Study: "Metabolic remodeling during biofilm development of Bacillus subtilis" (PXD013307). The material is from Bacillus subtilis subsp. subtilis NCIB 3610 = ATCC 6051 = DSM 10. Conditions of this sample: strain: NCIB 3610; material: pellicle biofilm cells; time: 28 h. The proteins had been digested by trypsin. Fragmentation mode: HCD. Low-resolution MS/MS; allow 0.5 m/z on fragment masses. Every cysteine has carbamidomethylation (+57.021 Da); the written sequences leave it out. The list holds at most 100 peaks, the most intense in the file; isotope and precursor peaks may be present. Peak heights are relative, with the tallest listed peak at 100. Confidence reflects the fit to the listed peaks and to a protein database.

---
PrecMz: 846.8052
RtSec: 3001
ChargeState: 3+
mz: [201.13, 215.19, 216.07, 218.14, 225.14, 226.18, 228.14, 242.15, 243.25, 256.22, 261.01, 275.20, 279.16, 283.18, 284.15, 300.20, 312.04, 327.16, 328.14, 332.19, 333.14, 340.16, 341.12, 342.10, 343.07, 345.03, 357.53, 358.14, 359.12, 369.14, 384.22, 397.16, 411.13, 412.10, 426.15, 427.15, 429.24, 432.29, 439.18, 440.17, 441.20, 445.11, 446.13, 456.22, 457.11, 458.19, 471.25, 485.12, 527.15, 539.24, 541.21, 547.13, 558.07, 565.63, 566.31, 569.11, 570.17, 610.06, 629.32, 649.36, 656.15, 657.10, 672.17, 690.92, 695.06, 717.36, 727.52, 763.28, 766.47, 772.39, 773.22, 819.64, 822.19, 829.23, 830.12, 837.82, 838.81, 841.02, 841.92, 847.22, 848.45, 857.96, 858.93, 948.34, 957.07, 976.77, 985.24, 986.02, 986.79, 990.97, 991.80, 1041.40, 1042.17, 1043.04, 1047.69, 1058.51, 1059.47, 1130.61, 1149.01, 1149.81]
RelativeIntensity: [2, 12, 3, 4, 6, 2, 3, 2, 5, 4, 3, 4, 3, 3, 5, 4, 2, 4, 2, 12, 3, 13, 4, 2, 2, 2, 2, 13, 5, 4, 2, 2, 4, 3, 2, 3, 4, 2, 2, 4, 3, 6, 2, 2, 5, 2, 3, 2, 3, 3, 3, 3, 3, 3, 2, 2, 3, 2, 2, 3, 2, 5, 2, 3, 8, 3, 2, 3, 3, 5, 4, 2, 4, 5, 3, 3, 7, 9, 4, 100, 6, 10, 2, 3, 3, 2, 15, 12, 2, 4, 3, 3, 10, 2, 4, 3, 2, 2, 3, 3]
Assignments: y2+ +AK at 218.14, y3+ +G at 275.20, y4+ +G at 332.19, y5+ +I at 445.11, y7+ +AI at 629.32, y11+ at 1130.61, y13++ +PD at 672.17, y15++ +SN at 772.39, y16++ +V at 822.19, y17++ +A at 857.96, y19++ +GK[+70.0419] at 985.24, y19+++ at 657.10, y20+++ +L at 695.06, b2+ +EL at 243.25, b3+ +D at 358.14, b4+ +V at 457.11, b5+ +L at 570.17, b18++ at 990.97, b19++ +I at 1047.69, y2-NH3+ at 201.13, b2-H2O+ at 225.14, b3-H2O+ at 340.16, a2+ at 215.19, parent-H2O+++ at 841.02, y5+ iso1 at 446.13
Top hit: ELDVLGK[+70.0419]AVSNPDRPFTAIIGGAK
Est. probability: 90%
Next best: nothing close
Modified residues: butyrylation on K7
Precursor mass error: +3.3 ppm
Bonds covered: 15 of 23
Protein match: Phosphoglycerate kinase (pgk, P40924)
Taxon: Bacillus subtilis
Precursor neutral mass: 2537.394 Da